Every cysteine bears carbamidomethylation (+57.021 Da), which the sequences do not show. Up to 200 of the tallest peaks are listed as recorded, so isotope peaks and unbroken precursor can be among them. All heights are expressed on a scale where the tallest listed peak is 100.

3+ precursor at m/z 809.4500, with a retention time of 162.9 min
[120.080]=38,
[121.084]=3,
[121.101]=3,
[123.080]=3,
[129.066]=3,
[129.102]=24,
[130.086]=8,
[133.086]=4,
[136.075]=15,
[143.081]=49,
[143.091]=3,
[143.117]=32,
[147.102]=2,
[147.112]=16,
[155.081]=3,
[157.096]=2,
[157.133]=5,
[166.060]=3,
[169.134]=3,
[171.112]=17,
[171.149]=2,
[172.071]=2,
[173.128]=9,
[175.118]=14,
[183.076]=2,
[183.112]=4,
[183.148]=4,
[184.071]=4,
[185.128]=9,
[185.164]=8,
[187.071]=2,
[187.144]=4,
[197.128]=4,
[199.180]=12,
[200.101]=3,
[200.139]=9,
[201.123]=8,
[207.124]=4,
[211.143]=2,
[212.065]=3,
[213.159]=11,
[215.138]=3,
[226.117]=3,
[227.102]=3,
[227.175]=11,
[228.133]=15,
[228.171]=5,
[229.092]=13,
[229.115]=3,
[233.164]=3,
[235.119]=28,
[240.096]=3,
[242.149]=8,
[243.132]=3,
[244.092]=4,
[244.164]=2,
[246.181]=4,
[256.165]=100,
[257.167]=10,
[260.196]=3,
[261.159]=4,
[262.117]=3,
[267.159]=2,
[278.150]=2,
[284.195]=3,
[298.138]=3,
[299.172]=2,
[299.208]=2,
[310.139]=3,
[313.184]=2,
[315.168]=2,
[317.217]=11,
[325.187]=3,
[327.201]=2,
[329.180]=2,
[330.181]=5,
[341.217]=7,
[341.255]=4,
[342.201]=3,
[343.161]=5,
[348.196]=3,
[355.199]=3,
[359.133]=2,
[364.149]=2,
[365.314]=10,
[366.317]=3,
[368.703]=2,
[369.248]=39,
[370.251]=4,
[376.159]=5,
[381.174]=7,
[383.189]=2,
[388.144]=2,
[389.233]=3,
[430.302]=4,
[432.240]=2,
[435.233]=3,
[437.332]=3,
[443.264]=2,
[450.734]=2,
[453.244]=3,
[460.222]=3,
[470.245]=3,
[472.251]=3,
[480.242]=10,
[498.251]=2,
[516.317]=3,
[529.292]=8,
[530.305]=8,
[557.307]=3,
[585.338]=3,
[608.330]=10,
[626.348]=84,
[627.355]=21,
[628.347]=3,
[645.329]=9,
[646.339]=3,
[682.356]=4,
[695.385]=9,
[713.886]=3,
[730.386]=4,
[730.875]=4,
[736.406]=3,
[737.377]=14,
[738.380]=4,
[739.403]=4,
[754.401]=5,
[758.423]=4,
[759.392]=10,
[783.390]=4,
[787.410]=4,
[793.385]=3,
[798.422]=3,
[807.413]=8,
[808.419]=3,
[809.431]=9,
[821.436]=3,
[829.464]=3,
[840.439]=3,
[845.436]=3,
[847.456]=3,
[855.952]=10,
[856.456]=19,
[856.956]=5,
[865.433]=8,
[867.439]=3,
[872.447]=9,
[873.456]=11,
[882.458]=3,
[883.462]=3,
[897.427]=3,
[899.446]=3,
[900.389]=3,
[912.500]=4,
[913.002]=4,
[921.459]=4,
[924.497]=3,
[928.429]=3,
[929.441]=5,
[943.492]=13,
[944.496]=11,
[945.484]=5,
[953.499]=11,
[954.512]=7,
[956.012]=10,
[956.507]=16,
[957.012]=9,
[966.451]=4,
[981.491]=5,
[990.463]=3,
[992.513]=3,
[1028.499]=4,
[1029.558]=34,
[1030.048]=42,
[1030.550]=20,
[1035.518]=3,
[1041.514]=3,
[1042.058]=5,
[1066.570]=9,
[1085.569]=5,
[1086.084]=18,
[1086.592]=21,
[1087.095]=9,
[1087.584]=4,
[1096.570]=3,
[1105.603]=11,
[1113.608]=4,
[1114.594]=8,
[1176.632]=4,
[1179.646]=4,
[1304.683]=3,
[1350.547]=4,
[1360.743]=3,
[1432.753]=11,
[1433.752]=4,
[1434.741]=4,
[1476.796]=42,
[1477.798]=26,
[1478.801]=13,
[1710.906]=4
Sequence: [+43.0058]-VLLFSLPHPEALLAQQPPDAVK, 0.99
Modifications: carbamylation on the N-terminus
Formula: C113H180N28O31
Error: -3.6 ppm
Explained peaks: 120.08: imm. F, 121.08: imm. F isotope, 129.10: y1-H2O, 130.09: y1-NH3, 143.08: b1, 143.12: int AV-CO, 147.11: y1, 157.13: int AL-CO, 171.11: int AV, 173.13: int SL-CO, 183.11: int SL-H2O, 183.15: int LP-CO, 185.13: int AL, 187.07: int DA, 199.18: int LL-CO, 200.10: int AQ, 201.12: int SL, 207.12: int PH-CO, 211.14: int LP, 226.12: int QP, 227.10: int PE, 227.18: int LL, 228.17: a2, 233.16: int LF-CO, 235.12: int PH, 246.18: y2, 256.17: b2, 257.17: b2 isotope, 261.16: int LF, 298.14: int PEA, 299.21: y3-H2O, 310.14: int PPD, 313.18: int LAQ, 317.22: y3, 341.26: a3, 368.70: y7-H2O++, 369.25: b3, 370.25: b3 isotope, 381.17: int PPDA, 383.19: int PDAV, 432.24: y4, 435.23: int SLPH, 480.24: int PPDAV, 516.32: b4, 529.29: y5, 585.34: b5-H2O, 608.33: y6-H2O, 626.35: y6, 627.36: y6 isotope, 645.33: int PHPEAL, 730.39: y14-NH3++, 737.38: y7-NH3, 738.38: y7-NH3 isotope, 754.40: y7, 798.42: y15-H2O++, 847.46: y16-NH3++, 855.95: y16++, 856.46: y16++ isotope, 856.96: y16++ 2nd isotope, 865.43: y8-NH3, 882.46: y8, 883.46: y8 isotope, 912.50: y17++, 913.00: y17++ isotope, 953.50: y9, 956.01: y18++, 956.51: y18++ isotope, 957.01: y18++ 2nd isotope, 1029.56: y19++, 1066.57: y10, 1086.08: y20++, 1086.59: y20++ isotope, 1087.10: y20++ 2nd isotope, 1176.63: b10, 1360.74: b12, 1476.80: y14, 1477.80: y14 isotope, 1478.80: y14 2nd isotope, 1710.91: y16

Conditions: Sampled organism(s): Homo sapiens. Conditions of this sample: run type: fraction series; strain: HEK293; material: cells; dose: 1 mg peptide; fraction: 02. The enzyme used for digestion was trypsin. For these spectra the fragmentation method was HCD.